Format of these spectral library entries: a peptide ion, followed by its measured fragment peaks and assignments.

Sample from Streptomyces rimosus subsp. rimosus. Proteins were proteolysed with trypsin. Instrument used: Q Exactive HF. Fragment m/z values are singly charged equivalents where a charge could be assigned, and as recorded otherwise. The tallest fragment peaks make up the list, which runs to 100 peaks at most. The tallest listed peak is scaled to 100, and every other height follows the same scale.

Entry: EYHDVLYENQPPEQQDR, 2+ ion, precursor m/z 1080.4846
175.119 / 12 "y1"
191.094 / 6
253.094 / 14 "internal-HD"
265.118 / 1 "a2"
301.131 / 2 "internal-YH"
334.152 / 3
352.160 / 6 "internal-HDV"
385.211 / 4
412.161 / 10 "b3-H2O"
416.159 / 3 "internal-YHD"
418.207 / 4 "y3"
430.174 / 19 "b3"
465.248 / 3 "internal-HDVL"
476.259 / 2
494.266 / 2
512.276 / 2
527.191 / 20 "b4-H2O"
529.245 / 1 "y4-NH3"
545.200 / 34 "b4"
546.277 / 6
598.265 / 3
616.274 / 9 "a5"
626.258 / 16 "b5-H2O"
628.314 / 2
644.268 / 36 "b5"
658.294 / 1
675.310 / 3 "y5"
695.307 / 4
708.370 / 2
711.360 / 2
729.361 / 4 "a6"
739.346 / 8 "b6-H2O"
757.354 / 27 "b6"
759.952 / 1
772.362 / 11 "y6"
799.467 / 1
851.400 / 2 "y7-H2O"
852.393 / 8 "y7-NH3"
869.413 / 100 "y7"
920.423 / 12 "b7"
925.936 / 3 "y15-NH3++"
935.436 / 2
975.492 / 2
980.452 / 6 "y8-NH3"
993.504 / 5
997.471 / 6 "y8"
999.472 / 7
1016.560 / 6
1018.493 / 1
1049.456 / 5 "b8"
1063.529 / 3
1064.573 / 3
1071.477 / 4 "precursor-H2O++"
1094.490 / 3 "y9-NH3"
1111.511 / 22 "y9"
1145.511 / 1
1147.497 / 1
1163.521 / 5 "b9"
1180.536 / 1
1222.546 / 5 "y10-H2O"
1240.562 / 28 "y10"
1242.582 / 1
1263.569 / 1 "a10"
1273.562 / 6 "b10-H2O"
1291.569 / 11 "b10"
1386.629 / 3
1387.615 / 1
1403.623 / 50 "y11"
1405.646 / 5
1500.682 / 2
1516.708 / 49 "y12"
1518.727 / 8
1535.855 / 19
1536.878 / 5
1539.405 / 1
1615.776 / 17 "y13"
1617.796 / 2
1730.797 / 22 "y14"
1732.841 / 5
1867.886 / 9 "y15"
How sure: 99%

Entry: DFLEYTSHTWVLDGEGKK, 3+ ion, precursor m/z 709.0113
147.113 / 14 "y1"
159.076 / 10
159.092 / 10 "imm. W"
169.098 / 10
169.134 / 43
173.129 / 14
175.087 / 9
175.120 / 37
183.150 / 13
186.124 / 11
187.072 / 23
197.130 / 14
199.181 / 18
201.124 / 17
211.145 / 11
215.139 / 12
227.176 / 15
233.132 / 74
235.108 / 85 "a2"
237.137 / 8
243.134 / 15
244.166 / 28
261.126 / 34
263.104 / 49 "b2"
263.139 / 12
285.135 / 9
286.138 / 15
291.134 / 11
298.141 / 13
326.175 / 8
343.162 / 13
390.166 / 11
402.247 / 15
408.193 / 14
444.292 / 9
495.274 / 17
515.324 / 21
517.277 / 12
518.297 / 22 "y5"
572.274 / 9
594.342 / 11
612.385 / 35
633.325 / 15 "y6"
670.392 / 100
680.347 / 8
686.388 / 11
687.397 / 14
695.343 / 9
717.363 / 11
739.366 / 11
746.409 / 16 "y7"
747.403 / 13
752.457 / 79
785.417 / 18
789.414 / 23
803.414 / 8
818.437 / 9
845.471 / 14 "y8"
849.449 / 19
860.471 / 9
861.441 / 8
866.432 / 14 "y15-H2O++"
874.429 / 8
888.485 / 20
905.487 / 21
919.429 / 8
930.506 / 11
931.504 / 12
950.500 / 26
957.465 / 34
972.534 / 13
1031.554 / 22 "y9"
1055.626 / 11
1063.586 / 10
1067.500 / 9
1072.493 / 65
1074.515 / 11
1112.631 / 13
1114.611 / 9 "y10-H2O"
1119.581 / 15
1132.593 / 12 "y10"
1133.611 / 11
1171.569 / 44
1192.616 / 15
1308.618 / 37
1417.724 / 75
1455.693 / 18
1457.742 / 11 "y13"
1507.805 / 37
1509.827 / 9
1620.806 / 26 "y14"
1665.825 / 40
1670.863 / 55
1736.876 / 17
1749.854 / 26 "y15"
1783.934 / 16
1840.974 / 62
1847.908 / 12
1862.947 / 22 "y16"
1865.900 / 16
How sure: 99%

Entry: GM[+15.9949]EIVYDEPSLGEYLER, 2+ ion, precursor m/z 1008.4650
141.065 / 4 "b2-CH4SO"
175.119 / 17 "y1"
185.164 / 3 "internal-IV-CO"
188.038 / 11
191.082 / 4
195.086 / 3
197.129 / 4
200.102 / 2
205.065 / 27 "b2"
213.087 / 2
213.159 / 3 "internal-IV"
215.140 / 5 "internal-EI-CO"
232.140 / 2
243.133 / 3 "internal-EI"
244.093 / 4
270.109 / 13 "b3-CH4SO"
277.086 / 4 "internal-M[+15.9949]E"
284.198 / 2
286.139 / 3
304.162 / 2 "y2"
306.113 / 2 "a3"
308.171 / 2
315.166 / 2
324.189 / 2
334.107 / 54 "b3"
343.162 / 2
357.177 / 3
359.120 / 3
375.236 / 2
381.214 / 2
383.194 / 6 "b4-CH4SO"
384.189 / 11
390.169 / 3 "internal-M[+15.9949]EI"
401.186 / 2
419.196 / 17 "a4"
423.199 / 3
429.186 / 4 "b4-H2O"
433.176 / 10
440.175 / 2
441.211 / 11
447.191 / 22 "b4"
456.248 / 6
458.188 / 2
482.262 / 7 "b5-CH4SO"
501.237 / 5
518.267 / 8 "a5"
528.250 / 3 "b5-H2O"
536.286 / 2
546.263 / 7 "b5"
554.295 / 11
571.273 / 3
580.311 / 8 "y4"
610.256 / 2
634.315 / 2
686.387 / 7
699.345 / 2
709.338 / 3
710.393 / 4
735.417 / 4
763.413 / 6
766.373 / 14 "y6"
781.423 / 3
806.394 / 3
878.433 / 7
879.463 / 4 "y7"
880.427 / 3
894.502 / 2
896.450 / 2
915.466 / 3
921.436 / 3
944.462 / 6
950.985 / 2
951.466 / 2
966.484 / 5 "y8"
991.515 / 6
1035.475 / 3
1036.492 / 2
1045.529 / 3 "y9-H2O"
1063.544 / 94 "y9"
1108.554 / 4
1146.528 / 2
1163.535 / 6
1174.579 / 8 "y10-H2O"
1192.586 / 45 "y10"
1276.616 / 4
1307.615 / 41 "y11"
1309.610 / 4
1333.638 / 24
1420.740 / 2
1446.720 / 12
1453.658 / 2 "y12-NH3"
1470.676 / 100 "y12"
1559.800 / 6
1569.746 / 65 "y13"
1682.833 / 4 "y14"
1683.815 / 4
1701.869 / 5
1739.955 / 3
1811.856 / 2
1998.958 / 4
How sure: 99%

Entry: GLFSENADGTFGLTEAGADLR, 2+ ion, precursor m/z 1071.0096
169.097 / 2
171.113 / 8 "b2"
175.120 / 16 "y1"
186.088 / 4 "internal-NA"
191.092 / 3
197.129 / 2
199.072 / 2 "internal-SE-H2O"
201.123 / 2
207.113 / 3 "internal-FS-CO"
217.080 / 5 "internal-SE"
217.101 / 3
226.082 / 2 "internal-EN-H2O"
235.108 / 8 "internal-FS"
242.150 / 2
243.110 / 2
244.093 / 3 "internal-EN"
271.178 / 2 "y2-NH3"
273.159 / 5
288.204 / 100 "y2"
301.116 / 2 "internal-NAD"
315.132 / 2 "internal-ENA"
318.182 / 10 "b3"
329.180 / 2
331.126 / 7 "internal-SEN"
341.183 / 2
346.141 / 6 "internal-FSE-H2O"
360.192 / 2
364.153 / 2 "internal-FSE"
369.177 / 8
386.208 / 2 "y3-NH3"
387.204 / 6 "b4-H2O"
402.160 / 4 "internal-SENA"
403.232 / 9 "y3"
405.216 / 5 "b4"
441.179 / 2
442.167 / 2
460.187 / 2
471.231 / 2
474.271 / 3 "y4"
478.195 / 4 "internal-FSEN"
487.251 / 5
506.267 / 3
516.247 / 5 "b5-H2O"
517.192 / 4
528.268 / 3
531.291 / 21 "y5"
534.262 / 2 "b5"
537.238 / 2
542.286 / 2
549.231 / 5
555.253 / 2
573.268 / 5
585.280 / 3
589.234 / 2
602.328 / 26 "y6"
603.344 / 6
613.265 / 8
631.276 / 8 "b6-NH3"
641.352 / 2
642.358 / 2
674.308 / 3
684.305 / 3
701.338 / 2
702.315 / 9 "b7-NH3"
713.356 / 2 "y7-H2O"
719.340 / 8 "b7"
729.339 / 2
731.370 / 21 "y7"
755.445 / 2
814.403 / 3 "y8-H2O"
817.355 / 3
832.418 / 51 "y8"
834.406 / 3
945.506 / 15 "y9"
966.505 / 4
974.433 / 4 "b10-H2O"
984.515 / 2 "y10-H2O"
992.445 / 2 "b10"
1002.525 / 77 "y10"
1121.509 / 2
1132.581 / 2
1149.595 / 63 "y11"
1250.642 / 21 "y12"
1289.652 / 7 "y13-H2O"
1307.664 / 87 "y13"
1315.698 / 3
1404.677 / 10 "y14-H2O"
1422.691 / 74 "y14"
1424.683 / 9
1475.721 / 4 "y15-H2O"
1493.729 / 43 "y15"
1501.773 / 2
1589.772 / 2 "y16-H2O"
1590.751 / 7 "y16-NH3"
1607.770 / 42 "y16"
1672.856 / 2
1673.839 / 2
1719.814 / 2
1736.818 / 12 "y17"
1823.846 / 16 "y18"
How sure: 99%

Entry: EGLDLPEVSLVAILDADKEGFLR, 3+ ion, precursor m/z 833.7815
173.129 / 3 "internal-SL-CO"
175.119 / 8 "y1"
183.111 / 2
183.149 / 2 "internal-LP-CO"
185.127 / 2 "internal-AI"
187.072 / 13 "b2"
191.094 / 2
197.129 / 3
199.069 / 2
199.108 / 7 "internal-PE-CO"
201.124 / 12 "internal-SL"
211.143 / 2 "internal-LP"
215.140 / 3
227.103 / 33 "internal-PE"
229.119 / 13 "internal-LD"
243.134 / 5
244.129 / 2 "internal-DK"
254.150 / 11
255.133 / 5
282.143 / 21 "b3-H2O"
282.178 / 6
284.195 / 4 "internal-LVA"
286.140 / 10 "internal-GLD"
298.174 / 5
300.154 / 6 "b3"
300.190 / 6 "internal-VSL"
326.172 / 31 "internal-DLP"
340.184 / 3
342.199 / 2
351.167 / 12
358.160 / 3
368.218 / 4
369.176 / 7
371.229 / 7 "internal-SLVA"
395.192 / 9
395.268 / 3
397.172 / 42 "b4-H2O"
409.209 / 10
413.202 / 12 "internal-PEVS"
415.183 / 26 "b4"
426.219 / 4
431.232 / 2
465.234 / 2
480.278 / 2
482.259 / 3
483.245 / 10
484.311 / 2
492.295 / 10 "y4"
498.296 / 10
500.272 / 10 "a5"
508.278 / 14
510.257 / 3 "b5-H2O"
526.289 / 18 "internal-PEVSL"
528.266 / 6 "b5"
538.304 / 2
567.207 / 3
597.357 / 6
607.346 / 3
621.336 / 6 "y5"
625.358 / 13 "internal-PEVSLV"
638.843 / 2 "y11++"
639.351 / 2 "y11++ 13C"
668.401 / 3
678.380 / 4
694.272 / 2
696.393 / 16
749.432 / 24 "y6"
766.408 / 2
780.445 / 2 "y14++"
809.473 / 6
816.392 / 3
864.460 / 7 "y7"
865.475 / 2
935.496 / 26 "y8"
938.005 / 4
952.472 / 3
972.557 / 3
977.541 / 2 "y18-H2O++"
1014.523 / 2
1015.508 / 3
1023.514 / 4
1033.496 / 3 "y9-NH3"
1037.564 / 2
1050.521 / 38 "y9"
1094.561 / 3
1095.546 / 5
1163.607 / 68 "y10"
1207.635 / 5
1258.657 / 2
1276.692 / 44 "y11"
1347.729 / 100 "y12"
1446.797 / 57 "y13"
1559.881 / 12 "y14"
1646.911 / 40 "y15"
1648.891 / 3
1745.962 / 5
1745.982 / 20 "y16"
1972.080 / 92 "y18"
2085.155 / 6 "y19"
2200.182 / 4 "y20"
How sure: 99%